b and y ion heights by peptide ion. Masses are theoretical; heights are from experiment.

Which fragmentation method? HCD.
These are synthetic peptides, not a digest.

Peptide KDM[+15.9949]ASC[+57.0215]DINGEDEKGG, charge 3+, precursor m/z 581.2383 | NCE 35
<pre>
133.061|11.0% = y2,
244.129|8.0% = b2,
261.156|32.0% = y3,
275.121|14.0% = b5 2+,
390.198|19.0% = y4,
391.165|7.0% = b3,
403.170|2.0% = y8 2+,
412.649|9.0% = b7 2+,
459.712|1.0% = y9 2+,
462.202|18.0% = b4,
505.225|31.0% = y5,
549.234|18.0% = b5,
554.724|3.0% = b10 2+,
634.268|10.0% = y6,
691.289|41.0% = y7,
709.264|10.0% = b6,
805.332|43.0% = y8,
824.291|100.0% = b7,
937.375|12.0% = b8
</pre>

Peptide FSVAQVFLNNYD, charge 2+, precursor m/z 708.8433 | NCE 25
<pre>
134.045|29.0% = y1,
235.108|34.0% = b2,
297.108|84.0% = y2,
334.176|51.0% = b3,
405.213|29.0% = b4,
411.151|51.0% = y3,
525.194|80.0% = y4,
533.272|59.0% = b5,
632.340|81.0% = b6,
638.278|63.0% = y5,
785.346|75.0% = y6,
1120.579|100.0% = b10
</pre>

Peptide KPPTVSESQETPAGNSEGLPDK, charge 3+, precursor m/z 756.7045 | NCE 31
<pre>
147.113|8.0% = y1,
226.155|10.0% = b2,
262.140|9.0% = y2,
323.208|1.0% = b3,
359.193|72.0% = y3,
370.203|1.0% = b7 2+,
413.719|3.0% = b8 2+,
424.255|2.0% = b4,
472.277|4.0% = y4,
477.748|4.0% = b9 2+,
523.324|10.0% = b5,
529.298|14.0% = y5,
542.269|6.0% = b10 2+,
542.767|58.0% = y11 2+,
592.793|5.0% = b11 2+,
593.291|11.0% = y12 2+,
610.356|4.0% = b6,
641.320|2.0% = b12 2+,
658.341|7.0% = y6,
739.398|17.0% = b7,
745.373|11.0% = y7,
826.430|16.0% = b8,
859.416|7.0% = y8,
916.437|34.0% = y9,
954.489|21.0% = b9,
955.461|15.0% = b19 2+,
987.474|24.0% = y10,
1083.532|26.0% = b10,
1084.527|100.0% = y11,
1184.579|25.0% = b11,
1185.575|23.0% = y12,
1314.617|2.0% = y13
</pre>

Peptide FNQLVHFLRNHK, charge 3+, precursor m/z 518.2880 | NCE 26
<pre>
147.113|11.0% = y1,
262.119|32.0% = b2,
390.177|14.0% = b3,
407.738|3.0% = y6 2+,
476.267|26.0% = y7 2+,
525.801|38.0% = y8 2+,
582.343|56.0% = y9 2+,
646.373|100.0% = y10 2+,
703.394|90.0% = y11 2+,
814.468|4.0% = y6,
951.527|4.0% = y7
</pre>

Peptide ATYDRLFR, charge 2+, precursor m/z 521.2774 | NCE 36
<pre>
173.092|23.1% = b2,
175.119|65.4% = y1,
296.190|100.0% = y4 2+,
322.187|15.4% = y2,
353.703|3.8% = y5 2+,
485.759|11.5% = y7 2+,
607.283|15.4% = b5,
720.367|11.5% = b6,
867.436|19.2% = b7
</pre>

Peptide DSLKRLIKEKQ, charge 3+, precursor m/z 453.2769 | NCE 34
<pre>
147.076|35.9% = y1,
203.066|41.0% = b2,
266.658|2.6% = y4 2+,
275.171|20.5% = y2,
300.677|12.8% = b5 2+,
357.219|5.1% = b6 2+,
404.214|10.3% = y3,
413.761|5.1% = b7 2+,
457.793|18.0% = y7 2+,
477.808|10.3% = b8 2+,
521.840|100.0% = y8 2+,
532.309|30.8% = y4,
542.330|18.0% = b9 2+,
578.382|79.5% = y9 2+,
600.346|7.7% = b5,
606.377|28.2% = b10 2+,
621.898|23.1% = y10 2+,
645.393|5.1% = y5,
713.430|5.1% = b6,
826.515|10.3% = b7,
954.609|7.7% = b8,
1083.652|5.1% = b9
</pre>

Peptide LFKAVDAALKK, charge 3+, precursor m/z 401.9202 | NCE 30
<pre>
147.113|71.0% = y1,
194.650|5.0% = y3 2+,
230.168|17.0% = y4 2+,
261.160|16.0% = b2,
265.687|35.0% = y5 2+,
275.208|53.0% = y2,
323.200|9.0% = y6 2+,
337.697|8.0% = b6 2+,
372.734|4.0% = y7 2+,
373.216|4.0% = b7 2+,
388.292|44.0% = y3,
389.255|3.0% = b3,
408.253|15.0% = y8 2+,
459.329|59.0% = y4,
460.292|14.0% = b4,
472.300|95.0% = y9 2+,
530.366|45.0% = y5,
545.835|69.0% = y10 2+,
559.360|8.0% = b5,
645.393|55.0% = y6,
674.387|20.0% = b6,
744.461|35.0% = y7,
745.424|19.0% = b7,
815.499|100.0% = y8
</pre>

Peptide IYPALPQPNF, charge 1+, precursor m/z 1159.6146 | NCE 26
<pre>
277.155|2.0% = b2,
374.207|2.0% = b3,
377.182|67.0% = y3,
445.245|10.0% = b4,
505.241|1.0% = y4,
558.329|23.0% = b5,
602.293|100.0% = y5,
655.381|3.0% = b6,
715.377|12.0% = y6,
783.440|18.0% = b7,
883.467|49.0% = y8,
994.536|2.0% = b9,
1046.531|3.0% = y9
</pre>

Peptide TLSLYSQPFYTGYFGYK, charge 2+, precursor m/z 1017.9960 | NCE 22
<pre>
147.113|4.0% = y1,
215.139|12.0% = b2,
302.171|14.0% = b3,
310.176|3.0% = y2,
367.198|11.0% = y3,
415.255|13.0% = b4,
514.266|11.0% = y4,
578.318|18.0% = b5,
621.795|1.0% = y10 2+,
665.350|8.0% = b6,
677.329|3.0% = y5,
685.824|1.0% = y11 2+,
734.351|10.0% = y6,
793.409|24.0% = b7,
810.872|4.0% = y13 2+,
835.398|12.0% = y7,
867.414|4.0% = y14 2+,
890.462|1.0% = b8,
910.930|7.0% = y15 2+,
998.462|8.0% = y8,
1037.530|2.0% = b9,
1145.530|4.0% = y9,
1200.594|2.0% = b10,
1242.583|100.0% = y10,
1301.641|1.0% = b11,
1370.642|11.0% = y11,
1457.674|27.0% = y12,
1620.737|12.0% = y13,
1820.853|2.0% = y15
</pre>

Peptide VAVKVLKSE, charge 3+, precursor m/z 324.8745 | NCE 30
<pre>
148.060|42.0% = y1,
171.113|67.0% = b2,
235.092|49.0% = y2,
352.221|88.0% = y6 2+,
363.187|96.0% = y3,
398.276|37.0% = b4,
401.755|17.0% = y7 2+,
437.274|28.0% = y8 2+,
476.271|95.0% = y4,
575.340|87.0% = y5,
703.435|100.0% = y6
</pre>

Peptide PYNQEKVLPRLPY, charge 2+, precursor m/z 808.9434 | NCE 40
<pre>
182.081|7.0% = y1,
261.123|52.0% = b2,
279.134|56.0% = y2,
375.166|38.0% = b3,
503.225|15.0% = b4,
548.319|10.0% = y4,
613.338|5.0% = b10 2+,
632.267|10.0% = b5,
645.372|100.0% = y5,
758.456|63.0% = y6,
857.524|67.0% = y7,
859.431|6.0% = b7,
972.515|3.0% = b8,
985.619|60.0% = y8,
1114.662|36.0% = y9,
1242.720|18.0% = y10,
1356.763|18.0% = y11,
1519.827|6.0% = y12
</pre>